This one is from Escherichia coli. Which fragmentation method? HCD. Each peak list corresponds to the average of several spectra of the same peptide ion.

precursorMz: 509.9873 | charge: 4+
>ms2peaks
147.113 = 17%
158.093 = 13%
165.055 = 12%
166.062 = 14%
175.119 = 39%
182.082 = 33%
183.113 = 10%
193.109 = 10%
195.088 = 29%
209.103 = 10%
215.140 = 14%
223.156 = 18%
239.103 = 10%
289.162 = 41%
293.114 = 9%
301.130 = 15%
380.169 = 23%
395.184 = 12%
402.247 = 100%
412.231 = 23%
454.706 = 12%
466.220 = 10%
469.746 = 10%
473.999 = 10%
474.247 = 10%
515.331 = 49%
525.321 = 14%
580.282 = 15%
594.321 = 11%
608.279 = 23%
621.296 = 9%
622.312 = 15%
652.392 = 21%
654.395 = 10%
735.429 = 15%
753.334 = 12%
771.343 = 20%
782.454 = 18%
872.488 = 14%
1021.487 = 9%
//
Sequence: HGGQEVYHIH[+79.9663]M[+15.9949]HLLGGR
Confidence: firm, 99%
Modifications: phosphorylation on H10 and oxidation on M11; Chemical formula: C85H130N29O26PS; Calculated monoisotopic mass: 2035.9200 Da; Bond coverage: 11 of 16; From protein: Purine nucleoside phosphoramidase (hinT, P0ACE7); Taxon: Escherichia coli; Stretches of unproven order: H1-G2, G3-Q4, E5-V6, H10-M11
Peaks accounted for: 158.09: y1-NH3; 175.12: y1; 195.09: b2; 289.16: y3; 301.13: internal-YH; 380.17: b4; 402.25: y4; 454.71: b8 2+; 515.33: y5; 580.28: a6; 608.28: b6; 652.39: y6; 735.43: y7-CH4SO; 753.33: b7-H2O; 771.34: b7; 1021.49: b9